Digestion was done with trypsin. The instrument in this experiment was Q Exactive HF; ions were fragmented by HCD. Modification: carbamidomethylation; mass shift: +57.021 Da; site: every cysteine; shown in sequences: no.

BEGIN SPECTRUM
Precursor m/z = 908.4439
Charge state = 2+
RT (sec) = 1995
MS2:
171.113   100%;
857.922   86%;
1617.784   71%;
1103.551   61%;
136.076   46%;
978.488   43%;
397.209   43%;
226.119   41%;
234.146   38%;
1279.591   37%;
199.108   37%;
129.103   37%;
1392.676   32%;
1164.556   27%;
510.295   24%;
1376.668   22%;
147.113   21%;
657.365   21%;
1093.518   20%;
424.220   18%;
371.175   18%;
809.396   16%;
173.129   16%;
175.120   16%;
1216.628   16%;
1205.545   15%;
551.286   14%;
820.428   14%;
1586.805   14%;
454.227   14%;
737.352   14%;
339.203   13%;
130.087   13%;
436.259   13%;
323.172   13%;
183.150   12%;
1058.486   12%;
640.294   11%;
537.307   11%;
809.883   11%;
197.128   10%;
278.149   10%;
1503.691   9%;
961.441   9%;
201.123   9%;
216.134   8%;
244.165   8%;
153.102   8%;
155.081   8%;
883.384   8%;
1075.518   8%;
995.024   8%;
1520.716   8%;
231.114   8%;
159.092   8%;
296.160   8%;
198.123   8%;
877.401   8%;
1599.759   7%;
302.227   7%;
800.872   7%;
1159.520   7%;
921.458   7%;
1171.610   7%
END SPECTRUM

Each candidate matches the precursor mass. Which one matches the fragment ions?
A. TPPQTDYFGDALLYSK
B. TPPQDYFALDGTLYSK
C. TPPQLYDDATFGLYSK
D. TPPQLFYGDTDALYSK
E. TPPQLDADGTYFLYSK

Chosen: E (TPPQLDADGTYFLYSK). The number of matched b and y ions is 13 for A, 13 for B, 15 for C, 15 for D and 22 for E.

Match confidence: 99%
Peaks accounted for: 129.10 [y1-H2O], 130.09 [y1-NH3], 136.08 [imm Y], 147.11 [y1], 171.11 [a2], 198.12 [int. PQ-CO], 199.11 [b2], 216.13 [y2-H2O], 226.12 [int. PQ], 234.15 [y2], 278.15 [b3-H2O], 296.16 [b3], 323.17 [int. PPQ], 339.20 [int. PQL], 397.21 [y3], 424.22 [b4], 436.26 [int. PPQL], 510.30 [y4], 537.31 [b5], 551.29 [int. PPQLD], 640.29 [y11^2], 657.37 [y5], 800.87 [y14-NH3^2], 809.40 [y14^2], 820.43 [y6], 857.92 [y15^2], 877.40 [b9-H2O], 921.46 [y7], 978.49 [y8], 1075.52 [y9-H2O], 1093.52 [y9], 1159.52 [b11], 1164.56 [y10], 1279.59 [y11], 1392.68 [y12], 1503.69 [y13-NH3], 1520.72 [y13], 1599.76 [y14-H2O], 1617.78 [y14]